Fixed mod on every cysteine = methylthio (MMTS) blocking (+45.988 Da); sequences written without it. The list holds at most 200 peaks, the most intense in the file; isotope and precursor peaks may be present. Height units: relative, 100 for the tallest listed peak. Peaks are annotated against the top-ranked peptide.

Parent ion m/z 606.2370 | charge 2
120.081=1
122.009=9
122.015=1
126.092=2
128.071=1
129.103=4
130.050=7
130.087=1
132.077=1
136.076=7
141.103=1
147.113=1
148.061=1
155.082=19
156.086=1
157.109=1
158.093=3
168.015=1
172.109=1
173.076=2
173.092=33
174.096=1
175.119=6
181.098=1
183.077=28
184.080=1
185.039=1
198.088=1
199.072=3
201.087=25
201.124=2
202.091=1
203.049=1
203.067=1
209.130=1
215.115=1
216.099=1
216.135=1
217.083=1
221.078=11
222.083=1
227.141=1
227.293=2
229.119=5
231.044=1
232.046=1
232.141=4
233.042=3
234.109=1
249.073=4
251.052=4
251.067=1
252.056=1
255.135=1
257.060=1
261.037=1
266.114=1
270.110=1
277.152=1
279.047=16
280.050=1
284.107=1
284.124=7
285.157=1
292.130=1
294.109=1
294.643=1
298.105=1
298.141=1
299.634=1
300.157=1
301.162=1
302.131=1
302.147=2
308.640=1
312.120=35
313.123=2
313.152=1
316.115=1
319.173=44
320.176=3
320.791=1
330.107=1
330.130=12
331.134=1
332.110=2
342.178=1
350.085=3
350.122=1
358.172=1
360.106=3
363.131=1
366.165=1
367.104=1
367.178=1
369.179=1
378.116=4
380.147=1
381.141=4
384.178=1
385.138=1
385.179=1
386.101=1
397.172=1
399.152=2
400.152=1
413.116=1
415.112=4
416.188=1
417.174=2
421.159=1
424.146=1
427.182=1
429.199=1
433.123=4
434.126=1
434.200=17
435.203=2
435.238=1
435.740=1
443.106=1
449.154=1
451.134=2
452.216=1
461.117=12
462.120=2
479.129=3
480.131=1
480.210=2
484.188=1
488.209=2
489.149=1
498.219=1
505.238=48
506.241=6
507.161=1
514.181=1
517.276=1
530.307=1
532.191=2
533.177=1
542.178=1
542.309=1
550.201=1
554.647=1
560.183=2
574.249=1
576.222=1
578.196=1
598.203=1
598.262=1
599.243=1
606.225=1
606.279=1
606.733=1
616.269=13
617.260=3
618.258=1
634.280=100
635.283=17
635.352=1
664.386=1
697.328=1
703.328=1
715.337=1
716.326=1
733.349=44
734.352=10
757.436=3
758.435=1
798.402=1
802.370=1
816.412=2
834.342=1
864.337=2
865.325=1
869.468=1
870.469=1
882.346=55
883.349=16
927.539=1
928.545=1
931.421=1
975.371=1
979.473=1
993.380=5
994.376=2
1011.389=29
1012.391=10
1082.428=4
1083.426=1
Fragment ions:
157.109,y1-H2O
158.093,y1-NH3
173.092,a2
174.096,a2 13C
175.119,y1
183.077,b2-H2O
184.080,b2-H2O 13C
201.087,b2
201.124,internal VE-CO
202.091,b2 13C
203.067,internal DS
215.115,y2-NH3
221.078,internal CV-CO
222.083,internal CV-CO 13C
229.119,internal VE
232.141,y2
249.073,internal CV
251.052,internal EC-CO
252.056,internal EC-CO 13C
261.037,internal EC-H2O
279.047,internal EC
280.050,internal EC 13C
298.105,internal EAD-H2O
300.157,internal VEA
301.162,y3-H2O
302.147,y3-NH3
308.640,y6-H2O^2+
312.120,b3-H2O
313.123,b3-H2O 13C
316.115,internal EAD
319.173,y3
320.176,y3 13C
330.130,b3
331.134,b3 13C
350.085,internal AEC
358.172,y7-H2O^2+
360.106,internal ECV-H2O
367.178,y7^2+
378.116,internal ECV
416.188,y4-H2O
417.174,y4-NH3
434.200,y4
435.203,y4 13C
449.154,internal AECV
451.134,a4
461.117,b4-H2O
462.120,b4-H2O 13C
479.129,b4
480.131,b4 13C
488.209,y5-NH3
505.238,y5
506.241,y5 13C
507.161,internal ECVE
550.201,a5
560.183,b5-H2O
578.196,b5
616.269,y6-H2O
617.260,y6-NH3
618.258,y6-NH3 13C
634.280,y6
635.283,y6 13C
715.337,y7-H2O
716.326,y7-NH3
733.349,y7
734.352,y7 13C
864.337,y8-H2O
865.325,y8-NH3
882.346,y8
883.349,y8 13C
993.380,y9-H2O
994.376,y9-H2O 13C
1011.389,y9
1012.391,y9 13C
1082.428,y10
1083.426,y10 13C
Top candidate: EAECVEADSGR - 99%
Mods: only the fixed ones
Formula: C45H74N14O21S2
Precursor mass error: +0.0 ppm
Bonds covered: 10 of 10
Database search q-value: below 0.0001
Observed mass: 1210.459 Da

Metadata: Source species: Arabidopsis thaliana. Conditions of this sample: strain: Col-0; material: seedlings, 7-day-old; extract: streptavidin pull-down of biotinylated proteins, on-bead trypsin digest. The digesting enzyme was trypsin. Tandem mass spectra were obtained on Orbitrap Exploris 480 by means of HCD fragmentation.